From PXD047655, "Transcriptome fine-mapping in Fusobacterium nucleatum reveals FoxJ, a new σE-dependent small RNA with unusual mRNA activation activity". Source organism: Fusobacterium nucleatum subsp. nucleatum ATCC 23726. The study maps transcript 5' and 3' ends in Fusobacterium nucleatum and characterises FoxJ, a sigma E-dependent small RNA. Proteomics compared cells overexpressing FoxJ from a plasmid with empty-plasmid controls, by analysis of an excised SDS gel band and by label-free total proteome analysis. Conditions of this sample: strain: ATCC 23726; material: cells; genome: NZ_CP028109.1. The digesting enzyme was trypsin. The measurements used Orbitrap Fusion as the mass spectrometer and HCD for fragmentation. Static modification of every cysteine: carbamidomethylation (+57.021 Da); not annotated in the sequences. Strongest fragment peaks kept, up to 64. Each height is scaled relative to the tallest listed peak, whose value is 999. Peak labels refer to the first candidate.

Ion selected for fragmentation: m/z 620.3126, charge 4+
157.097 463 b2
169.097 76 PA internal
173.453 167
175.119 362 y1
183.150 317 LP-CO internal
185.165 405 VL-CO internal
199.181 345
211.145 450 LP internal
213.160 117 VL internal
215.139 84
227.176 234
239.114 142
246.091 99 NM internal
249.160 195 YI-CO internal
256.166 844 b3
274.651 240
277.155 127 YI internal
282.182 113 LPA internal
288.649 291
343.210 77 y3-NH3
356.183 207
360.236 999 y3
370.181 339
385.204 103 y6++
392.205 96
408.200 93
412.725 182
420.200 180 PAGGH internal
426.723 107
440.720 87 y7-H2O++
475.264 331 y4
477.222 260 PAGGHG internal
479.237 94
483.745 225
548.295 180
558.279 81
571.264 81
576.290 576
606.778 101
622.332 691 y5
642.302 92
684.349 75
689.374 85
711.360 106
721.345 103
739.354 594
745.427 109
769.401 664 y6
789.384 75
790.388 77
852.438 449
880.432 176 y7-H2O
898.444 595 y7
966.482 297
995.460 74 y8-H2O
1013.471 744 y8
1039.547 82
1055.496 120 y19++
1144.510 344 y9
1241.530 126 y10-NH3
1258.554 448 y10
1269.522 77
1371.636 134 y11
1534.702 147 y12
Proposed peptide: GVVLPAGGHGVYINMDEFFDGKR
Reliability: very high, 99%
Chemical formula: C112H168N30O32S | Calculated monoisotopic mass: 2477.2162 Da | Precursor error: +2.1 ppm | Share of listed intensity explained: 62% | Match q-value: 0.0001 | Protein: Beta-eliminating lyase (tnaA, D5RF17) | Organism: Fusobacterium nucleatum | Precursor neutral mass: 2477.221 Da